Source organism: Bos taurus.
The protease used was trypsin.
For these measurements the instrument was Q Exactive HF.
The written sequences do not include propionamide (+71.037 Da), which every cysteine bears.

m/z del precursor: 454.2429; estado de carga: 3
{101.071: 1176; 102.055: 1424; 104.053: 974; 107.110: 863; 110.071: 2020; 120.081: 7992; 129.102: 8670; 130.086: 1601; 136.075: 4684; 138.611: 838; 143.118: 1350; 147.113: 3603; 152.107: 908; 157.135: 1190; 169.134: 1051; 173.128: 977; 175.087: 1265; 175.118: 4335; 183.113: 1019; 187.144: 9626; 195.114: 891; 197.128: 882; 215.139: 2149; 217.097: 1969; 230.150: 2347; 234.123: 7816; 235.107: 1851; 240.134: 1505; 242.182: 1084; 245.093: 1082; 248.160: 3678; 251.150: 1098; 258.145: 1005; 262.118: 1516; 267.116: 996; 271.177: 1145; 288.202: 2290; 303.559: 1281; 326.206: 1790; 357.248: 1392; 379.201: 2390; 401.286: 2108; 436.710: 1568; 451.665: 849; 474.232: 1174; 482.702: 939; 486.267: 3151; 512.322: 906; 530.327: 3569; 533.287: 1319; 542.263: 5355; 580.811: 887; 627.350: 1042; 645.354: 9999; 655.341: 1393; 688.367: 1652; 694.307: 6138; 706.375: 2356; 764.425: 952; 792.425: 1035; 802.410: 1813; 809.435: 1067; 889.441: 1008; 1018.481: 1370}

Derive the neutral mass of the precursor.
The m/z less the proton mass (1.00728), all multiplied by 3, is 1359.707 Da.

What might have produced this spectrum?
  LTKEFSIYMTK 99%

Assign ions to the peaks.
| m/z | ion |
|---|---|
| 102.055 | Imm-E |
| 104.053 | Imm-M |
| 120.081 | Imm-F |
| 129.102 | y1-H2O |
| 130.086 | y1-NH3 |
| 136.075 | Imm-Y |
| 147.113 | y1 |
| 187.144 | a2 |
| 197.128 | b2-H2O |
| 215.139 | b2 |
| 230.150 | y2-H2O |
| 248.160 | y2 |
| 326.206 | b3-NH3 |
| 379.201 | y3 |
| 436.710 | y7-NH3^2 |
| 542.263 | y4 |
| 655.341 | y5 |
| 688.367 | b6-H2O |
| 706.375 | b6 |
| 889.441 | y7 |
| 1018.481 | y8 |
Likely co-fragmented peptide: NFDEILR [z=2] - y1 175.118, b2 262.118, y2 288.202, y3 401.286, y4 530.327, y5 645.354, y6 792.425